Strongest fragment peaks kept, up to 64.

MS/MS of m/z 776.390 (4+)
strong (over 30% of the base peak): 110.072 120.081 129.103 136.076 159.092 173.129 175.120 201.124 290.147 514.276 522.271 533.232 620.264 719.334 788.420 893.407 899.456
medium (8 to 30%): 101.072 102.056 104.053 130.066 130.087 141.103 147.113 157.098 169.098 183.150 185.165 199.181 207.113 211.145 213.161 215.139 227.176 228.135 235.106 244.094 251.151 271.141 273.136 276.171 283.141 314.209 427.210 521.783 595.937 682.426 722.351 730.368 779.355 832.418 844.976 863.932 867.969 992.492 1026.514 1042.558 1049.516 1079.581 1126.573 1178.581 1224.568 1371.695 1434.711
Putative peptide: [Acetyl]-VLEGHDRGVNWAAFHPTMPLIVSGADDR, very likely
PTMs: acetylation on the N-terminus | Intensity explained: 54% | Cleavages seen: 12 of 27 | Protein's organism: Homo sapiens | Observed mass: 3101.531 Da
Identified fragments: 175.12 -> y1, 290.15 -> y2, 533.23 -> y5, 620.26 -> y6, 719.33 -> y7, 832.42 -> y8, 1042.56 -> y10, 521.78 -> y10++, 1371.70 -> y13, 863.93 -> y16++, 899.46 -> y17++, 992.49 -> y18++, 1049.52 -> y19++, 227.18 -> a2, 129.10 -> GV-CO internal, 157.10 -> GV internal, 183.15 -> PL-CO internal, 185.17 -> IV-CO internal, 211.15 -> PL internal, 213.16 -> IV internal, 244.09 -> GAD internal, 271.14 -> GVN internal, 427.21 -> AAFH internal, 102.06 -> imm. E, 104.05 -> imm. M, 110.07 -> imm. H, 120.08 -> imm. F, 159.09 -> imm. W

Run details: Derived from Homo sapiens. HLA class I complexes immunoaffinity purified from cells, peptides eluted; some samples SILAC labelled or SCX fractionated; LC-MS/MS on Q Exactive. Conditions of this sample: material: cells; extract: HLA class I bound peptides (immunoprecipitation); fraction: SCX fraction 3. The fragmentation method was HCD.